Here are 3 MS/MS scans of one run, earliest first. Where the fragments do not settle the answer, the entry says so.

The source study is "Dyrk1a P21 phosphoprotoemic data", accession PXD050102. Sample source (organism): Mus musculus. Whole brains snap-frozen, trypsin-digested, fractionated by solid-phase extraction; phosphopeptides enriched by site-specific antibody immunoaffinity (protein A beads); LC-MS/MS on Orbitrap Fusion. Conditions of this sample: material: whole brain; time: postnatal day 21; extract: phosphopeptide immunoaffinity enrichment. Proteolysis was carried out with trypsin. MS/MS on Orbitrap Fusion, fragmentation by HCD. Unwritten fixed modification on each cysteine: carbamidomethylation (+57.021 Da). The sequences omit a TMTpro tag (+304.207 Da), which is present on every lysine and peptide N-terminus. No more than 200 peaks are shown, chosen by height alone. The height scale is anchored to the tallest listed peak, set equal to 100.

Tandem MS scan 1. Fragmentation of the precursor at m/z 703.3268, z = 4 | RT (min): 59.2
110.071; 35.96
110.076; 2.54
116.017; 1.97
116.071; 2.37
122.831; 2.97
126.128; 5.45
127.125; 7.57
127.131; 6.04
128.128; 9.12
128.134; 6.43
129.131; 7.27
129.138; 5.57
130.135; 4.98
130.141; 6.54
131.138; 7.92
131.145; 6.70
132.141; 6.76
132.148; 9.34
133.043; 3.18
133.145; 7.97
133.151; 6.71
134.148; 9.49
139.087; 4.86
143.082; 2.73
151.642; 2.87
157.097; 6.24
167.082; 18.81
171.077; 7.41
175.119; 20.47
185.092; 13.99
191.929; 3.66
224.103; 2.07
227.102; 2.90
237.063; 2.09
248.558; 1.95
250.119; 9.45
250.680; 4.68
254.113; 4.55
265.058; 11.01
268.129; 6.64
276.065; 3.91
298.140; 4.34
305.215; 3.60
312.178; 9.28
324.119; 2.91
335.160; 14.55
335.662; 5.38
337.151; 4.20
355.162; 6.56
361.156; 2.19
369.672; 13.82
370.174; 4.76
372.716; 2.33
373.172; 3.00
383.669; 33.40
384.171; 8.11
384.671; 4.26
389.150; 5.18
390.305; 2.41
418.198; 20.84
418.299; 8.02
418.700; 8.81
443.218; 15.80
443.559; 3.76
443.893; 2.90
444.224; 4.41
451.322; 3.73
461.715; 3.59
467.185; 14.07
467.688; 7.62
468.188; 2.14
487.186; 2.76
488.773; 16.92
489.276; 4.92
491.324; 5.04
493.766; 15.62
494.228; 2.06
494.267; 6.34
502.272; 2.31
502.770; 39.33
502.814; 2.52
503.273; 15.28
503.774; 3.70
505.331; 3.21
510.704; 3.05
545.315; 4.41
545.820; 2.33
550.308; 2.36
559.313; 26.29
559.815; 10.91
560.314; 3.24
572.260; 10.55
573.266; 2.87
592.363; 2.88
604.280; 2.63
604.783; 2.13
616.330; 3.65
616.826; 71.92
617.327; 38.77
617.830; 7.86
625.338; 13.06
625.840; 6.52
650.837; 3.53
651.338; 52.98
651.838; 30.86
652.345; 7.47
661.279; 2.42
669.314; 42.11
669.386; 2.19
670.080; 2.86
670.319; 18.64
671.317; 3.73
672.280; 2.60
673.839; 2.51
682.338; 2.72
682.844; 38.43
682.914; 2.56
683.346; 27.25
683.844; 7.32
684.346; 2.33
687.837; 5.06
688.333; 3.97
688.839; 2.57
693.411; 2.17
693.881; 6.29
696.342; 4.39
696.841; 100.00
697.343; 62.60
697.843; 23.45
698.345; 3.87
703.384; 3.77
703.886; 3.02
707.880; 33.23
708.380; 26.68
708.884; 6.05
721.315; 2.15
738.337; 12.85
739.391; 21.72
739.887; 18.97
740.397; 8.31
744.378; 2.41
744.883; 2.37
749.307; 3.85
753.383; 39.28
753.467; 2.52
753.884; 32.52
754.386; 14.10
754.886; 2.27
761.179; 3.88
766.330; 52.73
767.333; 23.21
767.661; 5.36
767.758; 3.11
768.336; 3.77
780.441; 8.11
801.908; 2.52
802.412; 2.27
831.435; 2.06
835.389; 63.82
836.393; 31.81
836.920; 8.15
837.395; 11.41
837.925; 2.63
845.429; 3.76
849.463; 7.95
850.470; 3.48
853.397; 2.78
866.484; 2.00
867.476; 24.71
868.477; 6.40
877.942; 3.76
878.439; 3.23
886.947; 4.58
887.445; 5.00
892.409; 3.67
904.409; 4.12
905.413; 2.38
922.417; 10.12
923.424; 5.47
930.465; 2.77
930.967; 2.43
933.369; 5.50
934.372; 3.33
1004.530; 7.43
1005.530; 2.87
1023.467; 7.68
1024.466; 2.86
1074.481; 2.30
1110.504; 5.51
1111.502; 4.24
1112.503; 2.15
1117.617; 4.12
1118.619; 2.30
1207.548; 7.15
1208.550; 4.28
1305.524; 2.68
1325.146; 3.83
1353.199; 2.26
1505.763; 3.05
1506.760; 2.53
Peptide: ISSTSSHIDCLPSTSPS(ph)PEMHR
Confidence: 0.99
Modified residues: phosphorylation on S17
Calculated mass: 2809.2737 Da
What each peak is:
| m/z | ion |
|---|---|
| 696.84 | b10 2+ |
| 616.83 | b9 2+ |
| 835.39 | y7-H3PO4 |
| 697.34 | b10 2+ M+1 |
| 669.31 | y5 |
| 502.77 | b7 2+ |
| 753.38 | b11 2+ |
| 617.33 | b9 2+ M+1 |
| 110.07 | immonium H |
| 753.88 | b11 2+ M+1 |
| 836.39 | y7-H3PO4 M+1 |
| 559.31 | b8 2+ |
| 867.48 | b6 |
| 697.84 | b10 2+ M+2 |
| 418.20 | y7-H3PO4 2+ |
| 175.12 | y1 |
| 167.08 | int PS-H2O |
| 670.32 | y5 M+1 |
| 443.22 | y3 |
| 493.77 | b7-H2O 2+ |
| 503.27 | b7 2+ M+1 |
| 335.16 | y5 2+ |
| 754.39 | b11 2+ M+2 |
| 467.19 | y7 2+ |
| 185.09 | int PS |
| 369.67 | y6-H3PO4 2+ |
| 738.34 | y6-H3PO4 |
| 837.40 | y7-H3PO4 M+2 |
| 265.06 | int PS(ph) |
| 559.82 | b8 2+ M+1 |
| 572.26 | y4 |
| 922.42 | y8-H3PO4 |
| 134.15 | reporter |
| 132.15 | reporter |
| 312.18 | y2 |
| 128.13 | reporter |
| 418.70 | y7-H3PO4 2+ M+1 |
| 780.44 | b5 |
| 418.30 | b1 |
| 133.15 | reporter |
| 849.46 | b6-H2O |
| 131.14 | reporter |
| 617.83 | b9 2+ M+2 |
| 1023.47 | y9-H3PO4 |
| 467.69 | y7 2+ M+1 |
| 127.13 | reporter |
| 1004.53 | b7 |
| 129.13 | reporter |
| 1207.55 | y11-H3PO4 |
| 132.14 | reporter |
| 133.15 | reporter |
| 131.15 | reporter |
| 130.14 | reporter |
| 128.13 | reporter |
| 868.48 | b6 M+1 |
| 494.27 | b7-H2O 2+ M+1 |
| 157.10 | int PS-CO |
| 127.13 | reporter |
| 129.14 | reporter |
| 1110.50 | y10-H3PO4 |
| 933.37 | y7 |
| 923.42 | y8-H3PO4 M+1 |
| 126.13 | reporter |
| 335.66 | y5 2+ M+1 |
| 389.15 | int IDC |
| 687.84 | b10-H2O 2+ |
| 887.45 | b14-H2O 2+ M+1 |
| 130.14 | reporter |
| 370.17 | y6-H3PO4 2+ M+1 |
| 886.95 | b14-H2O 2+ |
| 444.22 | y3 M+1 |
| 1208.55 | y11-H3PO4 M+1 |
| 1111.50 | y10-H3PO4 M+1 |
| 1117.62 | b8 |
| 688.33 | b10-H2O 2+ M+1 |
| 276.07 | int DC |
| 698.35 | b10 2+ M+3 |
| 845.43 | b13 2+ |
| 671.32 | y5 M+2 |
| 503.77 | b7 2+ M+2 |
| 305.22 | intact tag |
| 461.72 | y8-H3PO4 2+ |
| 850.47 | b6-H2O M+1 |
| 934.37 | y7 M+1 |
| 560.31 | b8 2+ M+2 |
| 505.33 | b2 |
| 133.04 | immonium C(cam) |
| 510.70 | y8 2+ |
| 1505.76 | b11 |
| 373.17 | int PSTS |
| 227.10 | int PE |
| 592.36 | b3 |
| 573.27 | y4 M+1 |
| 1005.53 | b7 M+1 |
| 1024.47 | y9-H3PO4 M+1 |
| 930.47 | b15-H2O 2+ |
| 1305.52 | y11 |
| 604.28 | y11-H3PO4 2+ |
| 688.84 | b10-H2O 2+ M+2 |
| 1506.76 | b11 M+1 |
| 801.91 | b12 2+ |
| 930.97 | b15-H2O 2+ M+1 |
| 744.38 | b11-H2O 2+ |
| 390.31 | a1 |
| 744.88 | b11-H2O 2+ M+1 |
| 550.31 | b8-H2O 2+ |
| 1118.62 | b8 M+1 |
| 802.41 | b12 2+ M+1 |
| 754.89 | b11 2+ M+3 |
| 693.41 | b4 |
| 1112.50 | y10-H3PO4 M+2 |
| 468.19 | y7 2+ M+2 |
| 604.78 | y11-H3PO4 2+ M+1 |
| 237.06 | int PS(ph)-CO |

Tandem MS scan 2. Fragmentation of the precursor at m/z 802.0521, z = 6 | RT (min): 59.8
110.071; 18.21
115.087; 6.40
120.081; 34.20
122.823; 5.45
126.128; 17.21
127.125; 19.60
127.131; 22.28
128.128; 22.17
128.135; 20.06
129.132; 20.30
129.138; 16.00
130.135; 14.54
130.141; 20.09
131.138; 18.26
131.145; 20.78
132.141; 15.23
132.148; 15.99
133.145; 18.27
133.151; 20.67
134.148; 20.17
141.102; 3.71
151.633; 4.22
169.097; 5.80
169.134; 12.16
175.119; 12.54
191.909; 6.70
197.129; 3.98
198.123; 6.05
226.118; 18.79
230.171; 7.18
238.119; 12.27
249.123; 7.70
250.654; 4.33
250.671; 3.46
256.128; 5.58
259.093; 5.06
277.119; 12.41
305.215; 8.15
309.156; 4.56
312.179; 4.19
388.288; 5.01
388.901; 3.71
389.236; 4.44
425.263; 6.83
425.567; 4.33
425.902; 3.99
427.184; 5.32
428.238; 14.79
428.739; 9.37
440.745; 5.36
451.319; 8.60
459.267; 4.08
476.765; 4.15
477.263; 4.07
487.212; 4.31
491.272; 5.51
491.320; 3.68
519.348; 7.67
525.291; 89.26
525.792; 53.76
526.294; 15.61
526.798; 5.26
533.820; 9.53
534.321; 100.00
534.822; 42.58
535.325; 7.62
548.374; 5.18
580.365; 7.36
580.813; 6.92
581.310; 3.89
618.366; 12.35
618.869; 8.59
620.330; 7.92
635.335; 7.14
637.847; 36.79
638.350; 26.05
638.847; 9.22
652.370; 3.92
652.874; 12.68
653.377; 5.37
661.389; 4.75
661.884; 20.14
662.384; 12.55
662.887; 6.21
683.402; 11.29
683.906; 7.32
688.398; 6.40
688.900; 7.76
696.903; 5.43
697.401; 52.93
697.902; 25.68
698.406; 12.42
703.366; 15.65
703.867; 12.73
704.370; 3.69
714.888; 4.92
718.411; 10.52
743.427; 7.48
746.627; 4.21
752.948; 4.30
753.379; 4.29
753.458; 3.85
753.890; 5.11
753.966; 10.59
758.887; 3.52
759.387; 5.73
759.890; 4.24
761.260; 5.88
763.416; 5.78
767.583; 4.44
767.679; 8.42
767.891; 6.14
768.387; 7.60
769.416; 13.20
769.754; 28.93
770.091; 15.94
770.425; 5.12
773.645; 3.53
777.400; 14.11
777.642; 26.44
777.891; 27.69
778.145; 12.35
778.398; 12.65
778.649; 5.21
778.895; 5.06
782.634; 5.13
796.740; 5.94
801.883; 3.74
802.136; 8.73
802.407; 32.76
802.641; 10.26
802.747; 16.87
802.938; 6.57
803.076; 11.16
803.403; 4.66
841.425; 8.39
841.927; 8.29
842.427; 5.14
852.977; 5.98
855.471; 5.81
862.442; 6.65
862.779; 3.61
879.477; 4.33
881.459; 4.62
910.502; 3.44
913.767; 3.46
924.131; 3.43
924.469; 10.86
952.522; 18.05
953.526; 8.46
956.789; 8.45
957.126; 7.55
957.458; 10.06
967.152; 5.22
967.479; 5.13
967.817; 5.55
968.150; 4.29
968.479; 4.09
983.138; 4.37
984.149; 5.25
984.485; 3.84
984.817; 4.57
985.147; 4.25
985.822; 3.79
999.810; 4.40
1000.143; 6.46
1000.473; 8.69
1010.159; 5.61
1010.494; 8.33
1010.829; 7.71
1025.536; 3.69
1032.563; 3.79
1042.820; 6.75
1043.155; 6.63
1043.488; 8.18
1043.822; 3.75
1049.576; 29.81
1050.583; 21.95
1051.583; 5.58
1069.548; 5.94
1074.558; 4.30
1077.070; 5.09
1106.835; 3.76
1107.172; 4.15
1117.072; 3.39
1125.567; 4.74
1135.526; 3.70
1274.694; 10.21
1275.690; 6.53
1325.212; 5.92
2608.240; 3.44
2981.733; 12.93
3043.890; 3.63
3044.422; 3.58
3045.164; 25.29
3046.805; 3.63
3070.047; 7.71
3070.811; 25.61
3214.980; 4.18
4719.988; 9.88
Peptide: GSGEKPASAPVDDTES(ph)LHSQGEEEFEMPQPPHGHVLHR
Confidence: 0.40
Not ruled out: GSGEKPASAPVDDTESLHS(ph)QGEEEFEMPQPPHGHVLHR (confidence 0.40); GSGEKPASAPVDDT(ph)ESLHSQGEEEFEMPQPPHGHVLHR (confidence 0.15)
The fragments leave the site open.
What each peak is for the first candidate:
| m/z | ion |
|---|---|
| 534.32 | b5 2+ |
| 525.29 | y9 2+ |
| 525.79 | y9 2+ M+1 |
| 697.40 | b9 2+ |
| 534.82 | b5 2+ M+1 |
| 637.85 | y11 2+ |
| 120.08 | immonium F |
| 1049.58 | y9 |
| 638.35 | y11 2+ M+1 |
| 697.90 | b9 2+ M+1 |
| 127.13 | reporter |
| 128.13 | reporter |
| 1050.58 | y9 M+1 |
| 131.15 | reporter |
| 133.15 | reporter |
| 129.13 | reporter |
| 134.15 | reporter |
| 661.88 | b8 2+ |
| 130.14 | reporter |
| 128.14 | reporter |
| 127.13 | reporter |
| 226.12 | int PQ |
| 133.15 | reporter |
| 131.14 | reporter |
| 110.07 | immonium H |
| 952.52 | y8 |
| 126.13 | reporter |
| 129.14 | reporter |
| 132.15 | reporter |
| 703.37 | y12 2+ |
| 526.29 | y9 2+ M+2 |
| 132.14 | reporter |
| 428.24 | y7 2+ |
| 130.14 | reporter |
| 703.87 | y12 2+ M+1 |
| 652.87 | b8-H2O 2+ |
| 662.38 | b8 2+ M+1 |
| 175.12 | y1 |
| 698.41 | b9 2+ M+2 |
| 277.12 | int EF |
| 618.37 | b7 2+ |
| 238.12 | int PAS-H2O |
| 169.13 | int PV-CO |
| 718.41 | y6 |
| 1274.69 | y11 |
| 957.46 | b22 3+ M+2 |
| 428.74 | y7 2+ M+1 |
| 638.85 | y11 2+ M+2 |
| 1000.47 | b23 3+ M+2 |
| 618.87 | b7 2+ M+1 |
| 953.53 | y8 M+1 |
| 956.79 | b22 3+ |
| 841.43 | y14 2+ |
| 841.93 | y14 2+ M+1 |
| 1043.49 | b24 3+ M+2 |
| 305.22 | intact tag |
| 688.90 | b9-H2O 2+ M+1 |
| 249.12 | int EF-CO |
| 535.33 | b5 2+ M+2 |
| 768.39 | y13 2+ M+1 |
| 957.13 | b22 3+ M+1 |
| 635.34 | b4 |
| 580.81 | y10-NH3 2+ |
| 425.26 | y3 |
| 1042.82 | b24 3+ |
| 1043.16 | b24 3+ M+1 |
| 1275.69 | y11 M+1 |
| 1000.14 | b23 3+ M+1 |
| 688.40 | b9-H2O 2+ |
| 662.89 | b8 2+ M+2 |
| 767.89 | y13 2+ |
| 198.12 | int PQ-CO |
| 852.98 | b12 2+ |
| 855.47 | y7 |
| 169.10 | int PA |
| 759.39 | y13-H2O 2+ M+1 |
| 256.13 | int PAS |
| 1051.58 | y9 M+2 |
| 653.38 | b8-H2O 2+ M+1 |
| 427.18 | int PVDD |
| 526.80 | y9 2+ M+3 |
| 842.43 | y14 2+ M+2 |
| 259.09 | int EE |
| 661.39 | y5 |
| 999.81 | b23 3+ |
| 425.57 | y11 3+ |
| 759.89 | y13-H2O 2+ M+2 |
| 312.18 | y2 |
| 476.77 | y8 2+ |
| 477.26 | y8 2+ M+1 |
| 425.90 | y11 3+ M+1 |
| 197.13 | int PV |
| 581.31 | y10-NH3 2+ M+1 |
| 1043.82 | b24 3+ M+3 |
| 141.10 | int PA-CO |
| 1025.54 | b15 2+ |
| 704.37 | y12 2+ M+2 |
| 758.89 | y13-H2O 2+ |

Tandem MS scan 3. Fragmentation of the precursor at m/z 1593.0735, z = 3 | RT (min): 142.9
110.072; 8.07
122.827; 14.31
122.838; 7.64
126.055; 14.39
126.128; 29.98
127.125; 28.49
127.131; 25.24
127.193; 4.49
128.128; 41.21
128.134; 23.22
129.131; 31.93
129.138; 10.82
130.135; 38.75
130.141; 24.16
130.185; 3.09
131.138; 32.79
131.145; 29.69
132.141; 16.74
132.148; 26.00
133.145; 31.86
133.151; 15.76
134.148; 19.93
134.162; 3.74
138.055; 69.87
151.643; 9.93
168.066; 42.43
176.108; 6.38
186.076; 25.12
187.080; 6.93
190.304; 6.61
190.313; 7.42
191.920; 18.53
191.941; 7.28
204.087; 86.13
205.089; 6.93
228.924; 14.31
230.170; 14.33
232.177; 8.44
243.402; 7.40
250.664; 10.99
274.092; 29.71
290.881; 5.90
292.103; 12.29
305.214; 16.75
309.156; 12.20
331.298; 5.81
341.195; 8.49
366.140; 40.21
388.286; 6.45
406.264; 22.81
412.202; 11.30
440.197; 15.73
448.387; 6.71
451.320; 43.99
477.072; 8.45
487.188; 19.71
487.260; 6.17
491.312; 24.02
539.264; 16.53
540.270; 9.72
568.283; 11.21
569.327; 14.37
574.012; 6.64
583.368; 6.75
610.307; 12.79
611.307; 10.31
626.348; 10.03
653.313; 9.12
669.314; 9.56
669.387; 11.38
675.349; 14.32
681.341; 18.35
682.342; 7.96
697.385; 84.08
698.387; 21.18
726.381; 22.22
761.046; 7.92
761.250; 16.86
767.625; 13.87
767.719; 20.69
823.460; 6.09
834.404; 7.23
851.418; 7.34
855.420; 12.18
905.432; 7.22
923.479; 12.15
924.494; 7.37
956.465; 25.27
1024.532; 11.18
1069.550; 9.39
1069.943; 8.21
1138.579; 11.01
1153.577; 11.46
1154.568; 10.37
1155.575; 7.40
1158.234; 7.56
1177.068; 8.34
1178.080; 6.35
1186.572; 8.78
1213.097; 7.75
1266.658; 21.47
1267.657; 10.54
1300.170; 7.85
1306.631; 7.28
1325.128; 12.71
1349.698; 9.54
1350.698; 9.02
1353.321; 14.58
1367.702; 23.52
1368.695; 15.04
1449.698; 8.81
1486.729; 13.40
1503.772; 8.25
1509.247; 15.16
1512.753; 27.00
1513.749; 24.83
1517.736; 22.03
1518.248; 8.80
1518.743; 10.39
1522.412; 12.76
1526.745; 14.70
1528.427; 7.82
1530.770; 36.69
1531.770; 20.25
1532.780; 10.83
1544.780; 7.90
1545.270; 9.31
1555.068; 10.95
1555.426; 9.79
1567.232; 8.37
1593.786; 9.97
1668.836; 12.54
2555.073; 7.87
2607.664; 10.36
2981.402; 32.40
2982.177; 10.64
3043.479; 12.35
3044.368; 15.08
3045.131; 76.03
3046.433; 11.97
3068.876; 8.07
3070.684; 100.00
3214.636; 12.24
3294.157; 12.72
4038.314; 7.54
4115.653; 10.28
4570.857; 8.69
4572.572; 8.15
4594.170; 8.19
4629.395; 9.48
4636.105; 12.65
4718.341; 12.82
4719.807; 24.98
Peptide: TYGAPETELTYPPNMVAAPLAEEEHVS(ph)SATS(ph)ITECDK
Confidence: 0.35
Not ruled out: TYGAPETELTYPPNMVAAPLAEEEHVSS(ph)ATS(ph)ITECDK (confidence 0.35); TYGAPETELTYPPNMVAAPLAEEEHVSSAT(ph)S(ph)ITECDK (confidence 0.10); TYGAPETELTYPPNMVAAPLAEEEHVS(ph)S(ph)ATSITECDK (confidence 0.05)
The fragments leave the site open.
What each peak is for the first candidate:
| m/z | ion |
|---|---|
| 697.39 | b4 |
| 451.32 | y1 |
| 128.13 | reporter |
| 130.14 | reporter |
| 1530.77 | b11 |
| 131.14 | reporter |
| 129.13 | reporter |
| 133.15 | reporter |
| 126.13 | reporter |
| 131.15 | reporter |
| 127.13 | reporter |
| 1512.75 | b11-H2O |
| 132.15 | reporter |
| 956.47 | y5 |
| 127.13 | reporter |
| 1513.75 | b11-H2O M+1 |
| 130.14 | reporter |
| 1367.70 | b10 |
| 128.13 | reporter |
| 406.26 | b1 |
| 726.38 | y3 |
| 1266.66 | b9 |
| 698.39 | b4 M+1 |
| 1531.77 | b11 M+1 |
| 134.15 | reporter |
| 305.21 | intact tag |
| 132.14 | reporter |
| 539.26 | int PPNMV |
| 133.15 | reporter |
| 440.20 | int PPNM |
| 1368.70 | b10 M+1 |
| 569.33 | b2 |
| 610.31 | int PPNMVA |
| 309.16 | int PPN |
| 855.42 | y4 |
| 923.48 | b6 |
| 1153.58 | b8 |
| 669.39 | a4 |
| 1024.53 | b7 |
| 1138.58 | y7-H3PO4 |
| 1532.78 | b11 M+2 |
| 129.14 | reporter |
| 1267.66 | b9 M+1 |
| 611.31 | int PPNMVA M+1 |
| 626.35 | b3 |
| 540.27 | int PLAEE |
| 669.31 | y8 2+ |
| 1349.70 | b10-H2O |
| 1069.55 | y6 |
| 1350.70 | b10-H2O M+1 |
| 1069.94 | y15-H2O 2+ |
| 110.07 | immonium H |